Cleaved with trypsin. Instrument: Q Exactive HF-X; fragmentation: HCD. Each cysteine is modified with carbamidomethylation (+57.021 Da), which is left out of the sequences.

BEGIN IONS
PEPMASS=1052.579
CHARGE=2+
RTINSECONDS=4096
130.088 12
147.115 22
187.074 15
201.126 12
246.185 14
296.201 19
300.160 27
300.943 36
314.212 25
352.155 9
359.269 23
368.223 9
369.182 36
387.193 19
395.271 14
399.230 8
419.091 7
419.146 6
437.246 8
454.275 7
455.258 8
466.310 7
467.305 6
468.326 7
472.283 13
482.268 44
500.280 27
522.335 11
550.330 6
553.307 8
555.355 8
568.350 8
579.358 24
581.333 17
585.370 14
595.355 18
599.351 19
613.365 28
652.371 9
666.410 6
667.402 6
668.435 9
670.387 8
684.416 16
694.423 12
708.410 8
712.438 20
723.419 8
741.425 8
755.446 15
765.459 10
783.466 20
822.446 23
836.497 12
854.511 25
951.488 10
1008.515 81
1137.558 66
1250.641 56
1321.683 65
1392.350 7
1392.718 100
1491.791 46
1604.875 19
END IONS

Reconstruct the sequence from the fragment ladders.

The precursor sits at m/z 1052.579 with charge 2+, so the neutral mass is 2103.143 Da.

y series, C-terminal residue first, counted from water plus a proton (19.018):
y1 147.115: +128.097 = K
y2 246.185: +99.070 = V
y3 359.269: +113.084 = L/I
y4 522.335: +163.066 = Y
y5 579.358: +57.023 = G
y7 822.446: +243.088 = possibly D + Q, or E + N, or G + W (order not shown)
y8 951.488: +129.042 = E
y9 1008.515: +57.027 = G
y10 1137.558: +129.043 = E
y11 1250.641: +113.083 = L/I
y12 1321.683: +71.042 = A
y13 1392.718: +71.035 = A
y14 1491.791: +99.073 = V
y15 1604.875: +113.084 = L/I
MH+ - last y ion: 499.28 = residues not identified by this step

b ions read from the N-terminal end; the starting point is a proton (1.007):
b? 187.074: +186.067 = possibly W, or A + D, or E + G (order not shown)
b? 300.160: +113.086 = L/I
b? 387.193: +87.033 = S
b? 500.280: +113.087 = L/I
b? 613.365: +113.085 = L/I
b? 712.438: +99.073 = V
b? 783.466: +71.028 = A
b? 854.511: +71.045 = A

Result: [gap 186.067]LSLLVAALEGE[gap 243.088]GYLVK, incomplete where a mass is shown. L is written for L/I.

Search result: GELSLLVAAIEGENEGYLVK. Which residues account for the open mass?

GE weighs 186.064, for the gap of 186.067.
NE weighs 243.086, for the gap of 243.088.
Total: 2103.110 Da calculated, 2103.143 Da from the precursor.

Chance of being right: 0.99
Interpreted peaks:
147.115  y1
246.185  y2
359.269  y3
522.335  y4
579.358  y5
822.446  y7
951.488  y8
1008.515  y9
1137.558  y10
1250.641  y11
1321.683  y12
1392.718  y13
1491.791  y14
1604.875  y15
187.074  b2
300.160  b3
387.193  b4
500.280  b5
613.365  b6
712.438  b7
783.466  b8
854.511  b9
130.088  y1-NH3
369.182  b4-H2O
482.268  b5-H2O
595.355  b6-H2O
694.423  b7-H2O
765.459  b8-H2O
836.497  b9-H2O
472.283  a5
585.370  a6
201.126  int(LS)
296.201  int(LSL-H2O)
314.212  int(LSL)